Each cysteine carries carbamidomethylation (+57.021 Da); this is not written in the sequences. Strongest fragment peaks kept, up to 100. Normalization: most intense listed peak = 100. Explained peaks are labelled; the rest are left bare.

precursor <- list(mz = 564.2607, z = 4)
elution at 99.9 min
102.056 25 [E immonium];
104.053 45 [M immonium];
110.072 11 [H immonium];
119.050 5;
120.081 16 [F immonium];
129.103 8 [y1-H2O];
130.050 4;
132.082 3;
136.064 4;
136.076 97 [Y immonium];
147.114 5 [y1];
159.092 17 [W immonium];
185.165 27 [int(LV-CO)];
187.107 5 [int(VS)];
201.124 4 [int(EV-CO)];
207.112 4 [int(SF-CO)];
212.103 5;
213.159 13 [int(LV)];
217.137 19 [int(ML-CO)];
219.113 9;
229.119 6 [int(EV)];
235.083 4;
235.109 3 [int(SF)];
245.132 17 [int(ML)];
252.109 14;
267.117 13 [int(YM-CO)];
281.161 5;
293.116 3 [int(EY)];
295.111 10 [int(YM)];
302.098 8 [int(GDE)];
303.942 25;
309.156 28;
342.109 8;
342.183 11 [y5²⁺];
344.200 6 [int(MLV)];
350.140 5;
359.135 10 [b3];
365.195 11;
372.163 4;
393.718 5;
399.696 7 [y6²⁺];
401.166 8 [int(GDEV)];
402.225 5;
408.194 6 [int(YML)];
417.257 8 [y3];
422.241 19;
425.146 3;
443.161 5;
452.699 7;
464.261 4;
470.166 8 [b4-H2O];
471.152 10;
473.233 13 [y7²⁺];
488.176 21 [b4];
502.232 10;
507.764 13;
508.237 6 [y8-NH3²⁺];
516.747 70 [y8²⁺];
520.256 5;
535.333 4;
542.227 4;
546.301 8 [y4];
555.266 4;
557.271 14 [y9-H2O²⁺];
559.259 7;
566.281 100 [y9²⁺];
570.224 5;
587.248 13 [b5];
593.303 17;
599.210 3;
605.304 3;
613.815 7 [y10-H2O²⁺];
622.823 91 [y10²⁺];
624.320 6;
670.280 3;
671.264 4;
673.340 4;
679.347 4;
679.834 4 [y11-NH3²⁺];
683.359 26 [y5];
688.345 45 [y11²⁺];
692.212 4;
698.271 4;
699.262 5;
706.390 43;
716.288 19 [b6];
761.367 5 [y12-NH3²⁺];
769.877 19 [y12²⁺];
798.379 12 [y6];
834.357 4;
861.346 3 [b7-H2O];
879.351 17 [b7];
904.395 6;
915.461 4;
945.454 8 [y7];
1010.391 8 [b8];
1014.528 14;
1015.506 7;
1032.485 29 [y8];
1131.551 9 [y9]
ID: WGDEVEYMLVSFDHENRK
Chance of being right: 99%
Alternatives: none found
Modifications: none
Calculated mass: 2253.0161 Da
Explained intensity: 72%
Source protein: Glutamate--cysteine ligase catalytic subunit (Gclc, P97494)
Residues: 47-64

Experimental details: Sample species: Mus musculus. Digestion protease: trypsin. For these measurements the instrument was Q Exactive HF-X and fragmentation was done by HCD.